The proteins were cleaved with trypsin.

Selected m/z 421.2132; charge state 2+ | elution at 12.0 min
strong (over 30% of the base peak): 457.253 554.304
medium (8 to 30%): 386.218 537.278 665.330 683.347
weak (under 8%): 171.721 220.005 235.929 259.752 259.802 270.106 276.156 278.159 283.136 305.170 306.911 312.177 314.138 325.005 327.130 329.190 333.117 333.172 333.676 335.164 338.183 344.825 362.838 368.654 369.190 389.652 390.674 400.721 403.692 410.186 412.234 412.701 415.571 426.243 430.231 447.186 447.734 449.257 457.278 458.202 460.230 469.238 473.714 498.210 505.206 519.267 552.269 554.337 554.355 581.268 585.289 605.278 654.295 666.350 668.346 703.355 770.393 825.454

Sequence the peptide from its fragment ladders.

The precursor sits at m/z 421.2132 with charge 2+, so the neutral mass is 840.412 Da.

The y ladder begins at 19.018 (water plus a proton) and is read from the C-terminus:
y(n) 329.190: +310.172 = a gap that this step does not resolve
y(n) 386.218: +57.028 = G
y(n) 457.253: +71.035 = A
y(n) 554.304: +97.051 = P
y(n) 683.347: +129.043 = E
y(n) 770.393: +87.046 = S
Subtracting the last y ion from MH+: 71.03 = A

Putting the steps together: ASEPAG<310.172>. This is not a full sequence.

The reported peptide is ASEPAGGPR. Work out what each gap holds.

310.172: GPR, 310.175 by calculation
Total: 840.409 Da calculated, 840.412 Da from the precursor.

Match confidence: very strong, 99%
What each peak is: 270.106 -> b3-H2O, 314.138 -> internal SEP, 329.190 -> y3, 333.172 -> y7-H2O(2+), 369.190 -> y4-NH3, 386.218 -> y4, 412.701 -> parent-NH3(2+), 457.253 -> y5, 537.278 -> y6-NH3, 554.304 -> y6, 665.330 -> y7-H2O, 683.347 -> y7, 770.393 -> y8